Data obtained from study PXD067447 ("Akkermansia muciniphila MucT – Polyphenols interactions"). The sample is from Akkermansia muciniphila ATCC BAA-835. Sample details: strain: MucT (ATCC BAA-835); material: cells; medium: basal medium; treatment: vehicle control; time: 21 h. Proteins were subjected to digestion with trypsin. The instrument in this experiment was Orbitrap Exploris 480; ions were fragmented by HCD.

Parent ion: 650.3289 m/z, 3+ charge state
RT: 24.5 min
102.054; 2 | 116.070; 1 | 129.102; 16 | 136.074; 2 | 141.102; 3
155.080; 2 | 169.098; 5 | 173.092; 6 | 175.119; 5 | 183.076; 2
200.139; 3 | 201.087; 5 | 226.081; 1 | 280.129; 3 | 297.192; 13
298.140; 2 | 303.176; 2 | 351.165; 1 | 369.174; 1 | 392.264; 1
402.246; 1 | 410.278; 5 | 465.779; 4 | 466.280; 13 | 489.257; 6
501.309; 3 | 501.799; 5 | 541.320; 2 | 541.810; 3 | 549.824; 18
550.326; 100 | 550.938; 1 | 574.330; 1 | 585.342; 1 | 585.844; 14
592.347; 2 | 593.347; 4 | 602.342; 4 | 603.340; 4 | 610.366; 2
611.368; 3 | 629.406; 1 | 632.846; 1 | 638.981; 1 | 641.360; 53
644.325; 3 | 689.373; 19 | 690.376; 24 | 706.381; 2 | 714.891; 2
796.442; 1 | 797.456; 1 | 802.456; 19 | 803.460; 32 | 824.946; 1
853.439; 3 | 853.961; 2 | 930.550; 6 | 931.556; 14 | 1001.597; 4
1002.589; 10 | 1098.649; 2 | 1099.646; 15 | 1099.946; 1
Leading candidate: ENGGYQDAKEVEKVLNR, fairly high
Modified residues: none | Calculated monoisotopic mass: 1947.9650 Da | Error: -0.1 ppm | Intensity explained: 6% | Cleavages seen: 8 of 16 | From protein: GreA/GreB family elongation factor (Amuc_0531, B2UNZ9) | Protein positions: 499-515 | Precursor neutral mass: 1947.965 Da | Order taken from the database: E1-N2, G4-Y5, Q6-D7, A8-E12, L15-N16
Assigned peaks:
102.054  a1
136.074  immonium Y
175.119  y1
226.081  b2-18
402.246  y3
501.309  y4
593.347  y10^2
629.406  y5
644.325  parent-18^3
706.381  y12-17^2
714.891  y12^2
824.946  y14^2
853.439  y15^2
Probably mixed in: EAPAKLSLWQR/2 at m/z 649.87, with b2 201.087, b3 298.140, y2 303.176, b4 369.174, y3 489.257, y4 602.342, y5 689.373, y6 802.456, y7 930.550